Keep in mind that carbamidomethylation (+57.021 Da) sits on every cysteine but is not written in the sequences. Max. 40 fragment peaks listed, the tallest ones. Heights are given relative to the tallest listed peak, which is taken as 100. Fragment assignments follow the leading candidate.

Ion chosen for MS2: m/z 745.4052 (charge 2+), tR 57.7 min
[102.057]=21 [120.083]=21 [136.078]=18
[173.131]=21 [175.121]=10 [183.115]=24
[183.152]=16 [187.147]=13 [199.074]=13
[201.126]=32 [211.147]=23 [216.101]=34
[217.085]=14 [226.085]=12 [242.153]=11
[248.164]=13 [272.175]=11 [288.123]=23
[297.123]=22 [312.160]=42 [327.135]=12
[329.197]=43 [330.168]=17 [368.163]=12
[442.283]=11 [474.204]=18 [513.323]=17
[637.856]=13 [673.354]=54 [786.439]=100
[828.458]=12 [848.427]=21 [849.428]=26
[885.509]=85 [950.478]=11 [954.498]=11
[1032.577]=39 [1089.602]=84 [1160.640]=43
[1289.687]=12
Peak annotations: y1 at 175.121, y2 at 272.175, y3 at 329.197, y4 at 442.283, y5 at 513.323, y6 at 673.354, y7 at 786.439, y8 at 885.509, y9 at 1032.577, y10 at 1089.602, y11 at 1160.640, y12 at 1289.687, b2 at 201.126, b3 at 330.168, b2-18 at 183.115, b3-18 at 312.160, a2 at 173.131, int(SE-18) at 199.074, int(SE) at 217.085, int(ALG) at 242.153, int(SEA) at 288.123, imm. E at 102.057, imm. F at 120.083
Call: LSEAGFVLCALGPR, 99%
Modified residues: only the fixed ones | Monoisotopic mass: 1488.7759 Da | Intensity explained: 72% | Backbone bonds with an ion: 12 of 13 | From protein: Ribosomal RNA small subunit methyltransferase E (MX635_05705, A0AAW8RE14) | Residues: 216-229 | Taxon: Carnobacterium divergens

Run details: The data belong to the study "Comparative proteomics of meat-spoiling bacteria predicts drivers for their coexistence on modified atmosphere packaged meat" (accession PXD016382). Conditions of this sample: material: bacterial cells; medium: meat simulation medium; time: exponential growth phase. Cleavage enzyme: trypsin. These are HCD spectra acquired on Q Exactive HF-X.